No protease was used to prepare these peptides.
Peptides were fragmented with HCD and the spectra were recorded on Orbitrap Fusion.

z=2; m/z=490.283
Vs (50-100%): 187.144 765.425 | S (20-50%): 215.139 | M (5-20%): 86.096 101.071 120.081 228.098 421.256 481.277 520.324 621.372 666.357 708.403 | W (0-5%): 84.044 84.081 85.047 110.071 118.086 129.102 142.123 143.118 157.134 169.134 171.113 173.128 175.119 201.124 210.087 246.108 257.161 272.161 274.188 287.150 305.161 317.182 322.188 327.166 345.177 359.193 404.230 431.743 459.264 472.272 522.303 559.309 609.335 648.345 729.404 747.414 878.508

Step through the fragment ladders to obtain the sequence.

At charge 2+, a precursor m/z of 490.283 gives a neutral mass of 978.551 Da.

y series, C-terminal residue first, counted from water plus a proton (19.018):
y1 118.086: +99.068 = V
y2 274.188: +156.102 = R
y3 421.256: +147.068 = F
y4 520.324: +99.068 = V
y5 621.372: +101.048 = T
y6 708.403: +87.031 = S
y7 765.425: +57.022 = G
y8 878.508: +113.083 = L/I
Delta mass, final y ion to intact peptide (MH+): 101.05 = T

b series, read from the N-terminus, beginning at a proton (1.007):
b2 215.139: +214.132 = tentatively L/I + T, order unknown
b3 272.161: +57.022 = G
b4 359.193: +87.032 = S
b6 559.309: +200.116 = tentatively L/I + S, or T + V, order unknown
Spacing between the final b ion and MH+ minus water: 402.24 = an open gap

Result: TLGSTVFRV, 978.550 Da (calculated). The mass differences alone cannot distinguish L from I.

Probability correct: 99%
Fragment annotation:
  86.096 immonium L/I
  118.086 y1+
  120.081 immonium F
  143.118 internal LG-CO
  171.113 internal LG
  173.128 internal TV-CO
  187.144 a2+
  201.124 internal TV
  215.139 b2+
  228.098 internal GST-H2O
  246.108 internal GST
  257.161 y2-NH3+
  272.161 b3+
  274.188 y2+
  345.177 internal GSTV
  359.193 b4+
  404.230 y3-NH3+
  421.256 y3+
  431.743 b8++
  481.277 p-H2O++
  520.324 y4+
  559.309 b6+
  621.372 y5+
  708.403 y6+
  747.414 y7-H2O+
  765.425 y7+
  878.508 y8+